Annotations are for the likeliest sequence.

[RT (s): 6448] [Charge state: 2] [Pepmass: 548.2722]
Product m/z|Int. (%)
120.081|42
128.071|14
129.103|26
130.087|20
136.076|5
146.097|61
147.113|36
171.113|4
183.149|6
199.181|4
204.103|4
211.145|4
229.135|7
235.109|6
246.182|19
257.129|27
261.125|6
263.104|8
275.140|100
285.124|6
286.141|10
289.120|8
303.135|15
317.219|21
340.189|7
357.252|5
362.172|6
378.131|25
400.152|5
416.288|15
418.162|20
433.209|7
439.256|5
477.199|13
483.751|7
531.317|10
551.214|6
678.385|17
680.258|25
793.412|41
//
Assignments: 147.113 = y1 +K | 246.182 = y2 +V | 317.219 = y3 +A | 416.288 = y4 +V | 531.317 = y5 +D | 678.385 = y6 +F | 793.412 = y7 +D | 303.135 = b2 +(+26)-EF | 418.162 = b3 +D | 680.258 = b5 +FD | 129.103 = y1-H2O | 130.087 = y1-NH3 | 285.124 = b2-H2O | 400.152 = b3-H2O | 128.071 = a1 | 275.140 = a2 | 171.113 = internal VA | 235.109 = internal FD-CO | 263.104 = internal FD | 286.141 = internal DVA | 362.172 = internal FDV | 378.131 = internal DFD | 433.209 = internal FDVA | 477.199 = internal DFDV | 120.081 = Imm-F
Putative peptide: (+26)-EFDFDVAVK - 80%
Observed mass: 1094.530 Da

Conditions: Organism(s): Bombyx mori. Experimental condition: material: whole animal; time: pupa, day 3 post-pupation; stage: pupa. Protein cleavage by trypsin. Instrument: Orbitrap Exploris 480; fragmentation: HCD.